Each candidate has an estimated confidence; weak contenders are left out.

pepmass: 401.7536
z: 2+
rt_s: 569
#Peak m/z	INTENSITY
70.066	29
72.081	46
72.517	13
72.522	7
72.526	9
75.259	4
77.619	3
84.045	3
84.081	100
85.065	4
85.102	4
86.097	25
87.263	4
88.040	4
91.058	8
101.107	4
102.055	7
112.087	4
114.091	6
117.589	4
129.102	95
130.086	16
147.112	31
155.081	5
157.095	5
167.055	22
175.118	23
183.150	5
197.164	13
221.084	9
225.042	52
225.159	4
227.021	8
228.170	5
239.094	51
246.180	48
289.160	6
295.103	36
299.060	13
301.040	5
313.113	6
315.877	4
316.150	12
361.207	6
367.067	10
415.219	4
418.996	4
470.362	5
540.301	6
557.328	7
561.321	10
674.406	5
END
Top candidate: KITVDVK
Conf.: 99%
Other candidates: none
PTMs: none; Calculated mass: 801.4960 Da; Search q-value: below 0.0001; From protein: histidine kinase (NITMOv2_2703, A0A0K2GE31); Measured neutral mass: 801.493 Da
Peak identities: immonium V (72.081); immonium K-NH3 (84.081); immonium L/I (86.097); immonium D (88.040); a1 (101.107); y1-H2O (129.102); y1-NH3 (130.086); y1 (147.112); b2-NH3 (225.159); y2-H2O (228.170); y2 (246.180); internal-TVD (316.150); y3 (361.207); internal-TVDV (415.219); b5-NH3 (540.301); b5 (557.328); y5 (561.321); y6 (674.406)

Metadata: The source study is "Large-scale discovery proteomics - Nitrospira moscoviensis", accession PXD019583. The sample originates from Nitrospira moscoviensis. Experimental condition: run type: fraction series; strain: M-1; genome: NZ_CP011801.1; material: cells; medium: NOB mineral salts medium with nitrite; setting: membrane bioreactor, steady state; extract: soluble protein fraction, high pH reversed-phase fractionated; fraction: high pH fraction 8. Digestion: trypsin. Instrument = Q Exactive.